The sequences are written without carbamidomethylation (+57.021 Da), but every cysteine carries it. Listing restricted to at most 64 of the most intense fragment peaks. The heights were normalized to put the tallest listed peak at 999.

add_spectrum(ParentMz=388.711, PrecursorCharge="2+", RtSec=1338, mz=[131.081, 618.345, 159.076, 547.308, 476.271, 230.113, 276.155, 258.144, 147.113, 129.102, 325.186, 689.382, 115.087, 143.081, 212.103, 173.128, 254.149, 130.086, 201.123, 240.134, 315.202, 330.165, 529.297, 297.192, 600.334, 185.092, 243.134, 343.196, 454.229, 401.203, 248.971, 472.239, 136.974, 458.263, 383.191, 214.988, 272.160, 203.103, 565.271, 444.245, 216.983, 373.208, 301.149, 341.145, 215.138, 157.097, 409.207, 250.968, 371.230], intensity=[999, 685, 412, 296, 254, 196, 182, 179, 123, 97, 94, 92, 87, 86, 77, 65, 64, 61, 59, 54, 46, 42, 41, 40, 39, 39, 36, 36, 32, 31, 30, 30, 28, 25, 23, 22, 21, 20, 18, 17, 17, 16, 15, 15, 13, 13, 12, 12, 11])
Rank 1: SAAASLEK
ID confidence: confident, 99%
Mods: none; Elemental formula: C32H57N9O13; Calculated monoisotopic mass: 775.4076 Da; Share of listed intensity explained: 88%; Cleavages seen: 6 of 7; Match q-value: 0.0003; Protein: Titin (Ttn, A2ASS6); Residues: 34800-34807; Taxon: Mus musculus; Order not shown by the fragments: S5-L6
Fragment ions:
m/z 115.087: internal AA-CO
m/z 129.102: y1-H2O
m/z 130.086: y1-NH3
m/z 131.081: a2
m/z 143.081: internal AA
m/z 147.113: y1
m/z 159.076: b2
m/z 173.128: internal SL-CO
m/z 201.123: internal SL
m/z 212.103: b3-H2O
m/z 215.138: internal LE-CO
m/z 230.113: b3
m/z 243.134: internal LE
m/z 254.149: internal ASL-H2O
m/z 258.144: y2-H2O
m/z 272.160: internal ASL
m/z 276.155: y2
m/z 301.149: b4
m/z 330.165: internal SLE
m/z 343.196: internal AASL
m/z 371.230: y3-H2O
m/z 401.203: internal ASLE
m/z 458.263: y4-H2O
m/z 476.271: y4
m/z 529.297: y5-H2O
m/z 547.308: y5
m/z 600.334: y6-H2O
m/z 618.345: y6
m/z 689.382: y7

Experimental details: Sample origin: Mus musculus. Experimental condition: material: heart. The sample was digested using trypsin. Measurements were performed with Q Exactive as the instrument.